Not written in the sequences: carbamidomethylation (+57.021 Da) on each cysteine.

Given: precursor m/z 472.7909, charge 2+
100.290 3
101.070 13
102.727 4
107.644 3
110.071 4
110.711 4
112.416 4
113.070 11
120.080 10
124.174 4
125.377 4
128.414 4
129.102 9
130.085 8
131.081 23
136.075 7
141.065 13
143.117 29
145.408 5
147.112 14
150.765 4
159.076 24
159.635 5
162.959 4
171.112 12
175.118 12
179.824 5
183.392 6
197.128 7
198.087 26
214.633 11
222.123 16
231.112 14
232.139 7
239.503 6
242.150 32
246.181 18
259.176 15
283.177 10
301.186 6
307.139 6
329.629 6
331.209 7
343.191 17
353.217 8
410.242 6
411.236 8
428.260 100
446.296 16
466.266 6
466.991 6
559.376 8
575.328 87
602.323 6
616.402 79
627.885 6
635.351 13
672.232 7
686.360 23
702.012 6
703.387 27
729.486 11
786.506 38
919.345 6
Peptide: GTGIGLSIVK
Probability correct: 80%
Alternatives: GTGLGLSIVK, 20%
The sequence fits with Ile and with Leu.
Explained peaks under the best match:
y6 616.402
y8 786.506
b3-H2O 198.087
b2 159.076
a2 131.081
y2 246.181
y4 446.296
y1 147.112
b2-H2O 141.065
y7 729.486
y1-H2O 129.102
y5 559.376
y1-NH3 130.085

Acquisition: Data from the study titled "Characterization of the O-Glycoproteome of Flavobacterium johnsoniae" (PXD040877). The sample analysed here came from Flavobacterium johnsoniae UW101. The sample: strain: UW101; extract: SDS-PAGE gel bands, trypsin digest. Peptides were generated by digestion with trypsin. The data come from Orbitrap Fusion Lumos.